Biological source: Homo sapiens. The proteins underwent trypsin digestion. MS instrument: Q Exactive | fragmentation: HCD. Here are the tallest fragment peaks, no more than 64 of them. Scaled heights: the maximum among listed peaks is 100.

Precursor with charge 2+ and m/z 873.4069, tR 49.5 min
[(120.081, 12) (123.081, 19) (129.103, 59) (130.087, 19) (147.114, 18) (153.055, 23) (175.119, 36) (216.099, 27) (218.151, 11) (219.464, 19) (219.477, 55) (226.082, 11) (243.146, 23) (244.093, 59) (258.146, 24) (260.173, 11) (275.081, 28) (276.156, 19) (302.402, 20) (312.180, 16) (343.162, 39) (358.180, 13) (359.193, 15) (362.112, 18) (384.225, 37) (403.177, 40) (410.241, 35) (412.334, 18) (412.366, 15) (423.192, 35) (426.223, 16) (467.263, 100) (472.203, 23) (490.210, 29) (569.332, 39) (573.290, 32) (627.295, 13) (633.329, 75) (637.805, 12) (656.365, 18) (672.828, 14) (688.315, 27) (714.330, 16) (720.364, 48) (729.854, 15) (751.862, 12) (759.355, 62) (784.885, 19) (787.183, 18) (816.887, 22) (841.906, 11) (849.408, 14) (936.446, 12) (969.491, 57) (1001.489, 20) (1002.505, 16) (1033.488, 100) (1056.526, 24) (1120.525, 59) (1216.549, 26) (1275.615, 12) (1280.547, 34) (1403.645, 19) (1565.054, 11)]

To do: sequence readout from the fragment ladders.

A precursor at m/z 873.4069 with charge 2+ means a neutral mass of 1744.799 Da.

The y-ion series, read from the C-terminus, with a start of 19.018 (water plus a proton):
y1 175.119: +156.101 = R
y2 312.180: +137.061 = H
y3 426.223: +114.043 = N
y4 573.290: +147.067 = F
y5 688.315: +115.025 = D
y6 759.355: +71.040 = A
y? 1001.489: +242.134 = a gap (could be E + L/I, or K + N, in either order)
y? 1403.645: +402.156 = residues left unassigned
Last y ion to whole peptide (MH+): 342.16 = a gap (could be R + W, in either order)

b ions, from the N-terminus, starting at a proton (1.007):
b2 244.093: +243.086 = a gap (could be D + Q, or E + N, or G + W, in either order)
b3 343.162: +99.069 = V
b4 472.203: +129.041 = E

Between the cleavages of b 472.203 and y 1001.489, by the precursor mass: 273.12 = a gap (could be C(+57.02) + L/I, or S + W, in either order)

The steps fix <243.086>VE<273.12><242.134>ADFNHR, where a mass stands for residues that they leave open.

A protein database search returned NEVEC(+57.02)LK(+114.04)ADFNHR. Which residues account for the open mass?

NE weighs 243.086, for the gap of 243.086.
C(+57.02)L weighs 273.115, for the gap of 273.12.
K(+114.04) weighs 242.138, for the gap of 242.134.
Peptide mass: 1744.795 Da (calculated).

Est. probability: 0.99
Fragment matches: 120.08 (imm. F) | 175.12 (y1) | 216.10 (a2) | 226.08 (b2-H2O) | 244.09 (b2) | 312.18 (y2) | 343.16 (b3) | 426.22 (y3) | 472.20 (b4) | 573.29 (y4) | 637.81 (y9²⁺) | 688.32 (y5) | 751.86 (y11²⁺) | 759.36 (y6) | 1001.49 (y7) | 1403.65 (y10)